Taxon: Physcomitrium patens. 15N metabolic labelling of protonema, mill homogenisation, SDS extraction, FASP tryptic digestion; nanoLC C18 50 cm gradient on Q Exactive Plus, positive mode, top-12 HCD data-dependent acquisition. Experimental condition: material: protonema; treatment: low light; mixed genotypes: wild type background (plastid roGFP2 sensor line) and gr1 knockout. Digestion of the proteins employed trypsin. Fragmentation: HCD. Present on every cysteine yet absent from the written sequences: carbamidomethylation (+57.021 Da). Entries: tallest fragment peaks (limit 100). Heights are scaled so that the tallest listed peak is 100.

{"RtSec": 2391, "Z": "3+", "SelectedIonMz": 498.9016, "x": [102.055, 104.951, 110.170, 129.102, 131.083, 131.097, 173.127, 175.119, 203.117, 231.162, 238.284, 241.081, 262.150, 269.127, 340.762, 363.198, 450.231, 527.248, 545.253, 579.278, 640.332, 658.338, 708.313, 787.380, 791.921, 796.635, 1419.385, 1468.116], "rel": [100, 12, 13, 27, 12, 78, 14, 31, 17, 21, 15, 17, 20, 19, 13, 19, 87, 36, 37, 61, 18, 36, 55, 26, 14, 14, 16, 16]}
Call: KEEASLEEESTSR (99%)
Formula: C59H99N17O28; Matched intensity: 62%; Backbone bonds with an ion: 8 of 12; Taxon: Physcomitrium patens; Neutral mass: 1493.683 Da
Fragment ions: imm E = 102.055; y1 = 175.119; y2 = 262.150; y3 = 363.198; y4 = 450.231; b5-H2O = 527.248; b5 = 545.253; y5 = 579.278; b6-H2O = 640.332; b6 = 658.338; y6 = 708.313; b7 = 787.380